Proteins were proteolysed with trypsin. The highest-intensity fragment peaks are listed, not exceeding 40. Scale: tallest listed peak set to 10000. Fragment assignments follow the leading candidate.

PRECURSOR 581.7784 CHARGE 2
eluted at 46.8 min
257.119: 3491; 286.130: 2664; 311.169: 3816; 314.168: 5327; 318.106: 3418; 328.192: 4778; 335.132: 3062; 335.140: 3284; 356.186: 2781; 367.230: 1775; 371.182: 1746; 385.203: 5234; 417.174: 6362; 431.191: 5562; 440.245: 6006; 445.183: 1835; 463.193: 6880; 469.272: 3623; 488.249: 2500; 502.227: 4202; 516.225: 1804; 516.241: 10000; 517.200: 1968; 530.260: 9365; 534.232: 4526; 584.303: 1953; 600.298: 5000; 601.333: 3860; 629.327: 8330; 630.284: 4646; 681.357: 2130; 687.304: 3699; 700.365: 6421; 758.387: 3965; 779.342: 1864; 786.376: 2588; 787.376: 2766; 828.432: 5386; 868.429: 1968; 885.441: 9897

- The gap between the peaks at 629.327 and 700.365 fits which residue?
  The two peaks differ by 71.038; this matches alanine (A), residue mass 71.037.

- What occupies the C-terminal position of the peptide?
  Cysteine, i.e. C.

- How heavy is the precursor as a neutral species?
  1161.542 Da, where the mass equals 2 times (m/z − 1.00728).

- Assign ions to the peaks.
  314.17 b3
335.14 y3
385.20 b4
417.17 internal-VDAM
431.19 internal-DAML
445.18 y4-H2O
463.19 y4
488.25 a5
516.24 b5
517.20 y5-NH3
534.23 y5
601.33 a6
629.33 b6
630.28 y6-NH3
700.37 b7
828.43 b8
868.43 b9-NH3
885.44 b9

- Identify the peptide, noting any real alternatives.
  VVDAMLAQGVC[+57.0215]
Confidence: high

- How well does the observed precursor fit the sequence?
  Compared with the calculated m/z (581.7834), the error amounts to -8.6 ppm.

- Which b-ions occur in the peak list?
  b3, b4, b5, b6, b7, b8 and b9.